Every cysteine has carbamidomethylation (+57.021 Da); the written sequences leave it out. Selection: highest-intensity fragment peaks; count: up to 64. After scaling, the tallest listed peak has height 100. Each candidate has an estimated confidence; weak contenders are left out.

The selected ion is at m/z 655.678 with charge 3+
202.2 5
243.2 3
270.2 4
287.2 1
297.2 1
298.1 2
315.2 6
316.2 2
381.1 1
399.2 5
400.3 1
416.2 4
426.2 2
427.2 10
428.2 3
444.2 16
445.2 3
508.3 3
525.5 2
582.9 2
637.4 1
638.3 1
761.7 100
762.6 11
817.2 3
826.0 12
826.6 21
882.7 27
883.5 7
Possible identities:
1. SNLEPLFDNYITNLRR (probable, 90%)
Modifications: none | Backbone bonds with an ion: 4 of 15 | Protein: Keratin, type II cuticular Hb4 (Krt84, Q99M73) | Protein's organism: Mus musculus | Neutral mass: 1964.012 Da
What each peak is: 202.2 b2; 298.1 b3-NH3; 315.2 b3; 416.2 a4; 427.2 b4-NH3 or y3-NH3; 444.2 b4 or y3; 508.3 y12(3+); 525.5 y8(2+); 761.7 y12(2+) or b13(2+); 817.2 y13-H2O(2+); 826.0 y13(2+); 882.7 y14(2+)

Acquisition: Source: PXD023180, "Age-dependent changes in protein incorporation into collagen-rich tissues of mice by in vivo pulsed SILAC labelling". Sample source (organism): Mus musculus. Experimental condition: treatment: pulsed SILAC heavy lysine diet. Cleaved with trypsin. Note that fragmentation was by CID. Fragment tolerance: 0.5 m/z.